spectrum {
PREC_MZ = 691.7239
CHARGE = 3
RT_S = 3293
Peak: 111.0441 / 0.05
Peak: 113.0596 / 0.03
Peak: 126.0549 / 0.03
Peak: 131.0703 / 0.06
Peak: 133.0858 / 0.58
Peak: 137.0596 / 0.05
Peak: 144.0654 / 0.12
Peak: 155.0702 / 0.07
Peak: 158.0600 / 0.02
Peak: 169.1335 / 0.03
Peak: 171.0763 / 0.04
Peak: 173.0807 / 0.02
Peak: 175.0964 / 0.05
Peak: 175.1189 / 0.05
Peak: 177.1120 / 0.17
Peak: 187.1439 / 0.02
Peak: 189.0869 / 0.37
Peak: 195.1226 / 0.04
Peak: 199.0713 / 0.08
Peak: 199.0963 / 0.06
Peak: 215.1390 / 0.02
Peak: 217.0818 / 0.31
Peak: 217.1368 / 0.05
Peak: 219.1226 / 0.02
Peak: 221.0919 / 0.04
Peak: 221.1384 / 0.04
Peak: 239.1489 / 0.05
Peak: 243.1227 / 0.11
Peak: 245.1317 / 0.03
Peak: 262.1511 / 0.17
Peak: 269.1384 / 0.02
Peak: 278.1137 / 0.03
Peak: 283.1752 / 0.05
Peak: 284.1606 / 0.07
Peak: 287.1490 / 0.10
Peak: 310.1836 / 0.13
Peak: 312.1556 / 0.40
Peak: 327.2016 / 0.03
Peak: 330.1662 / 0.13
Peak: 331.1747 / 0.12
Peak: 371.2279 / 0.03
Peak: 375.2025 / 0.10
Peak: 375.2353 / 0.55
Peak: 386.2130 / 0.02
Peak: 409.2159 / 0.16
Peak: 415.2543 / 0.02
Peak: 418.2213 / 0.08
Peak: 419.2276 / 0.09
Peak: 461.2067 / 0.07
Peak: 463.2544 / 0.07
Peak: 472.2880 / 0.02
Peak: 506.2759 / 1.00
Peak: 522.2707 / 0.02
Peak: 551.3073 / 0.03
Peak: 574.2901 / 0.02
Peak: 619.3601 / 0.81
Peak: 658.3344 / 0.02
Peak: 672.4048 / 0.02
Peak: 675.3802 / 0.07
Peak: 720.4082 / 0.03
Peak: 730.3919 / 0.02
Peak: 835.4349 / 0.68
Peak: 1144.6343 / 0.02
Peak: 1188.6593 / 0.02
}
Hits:
1) PSVFLFPPKPKDTLMISR 0.50
2) PSVFIFPPKPKDTLMISR 0.50
Fragment ions under the best match: 175.1189 y1 | 187.1439 internal-TL-CO | 189.0869 internal-DT-CO | 199.0713 internal-DT-H2O | 215.1390 internal-TL | 217.0818 internal-DT | 245.1317 y4-NH3^2 | 262.1511 y2 | 284.1606 b3 | 310.1836 y5^2 | 312.1556 internal-DTL-H2O | 330.1662 internal-DTL | 375.2353 y3 | 409.2159 y7-H2O^2 | 418.2213 y7^2 | 461.2067 internal-DTLM | 506.2759 y4 | 619.3601 y5 | 720.4082 y6 | 835.4349 y7

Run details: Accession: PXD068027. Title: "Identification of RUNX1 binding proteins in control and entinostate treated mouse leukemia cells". The biological material was derived from Mus musculus. Conditions of this sample: strain: CM+ leukemia cells (Cbfb+/56M, Mx1-Cre+), mixed C57BL/6;129S background; material: leukemia cells, nuclear lysate; health: acute myeloid leukemia; treatment: vehicle (DMSO); time: 24 h; extract: anti-RUNX1 immunoprecipitation. Proteins were cut into peptides with trypsin. The spectra come from Orbitrap Fusion Lumos, and fragmentation was by HCD.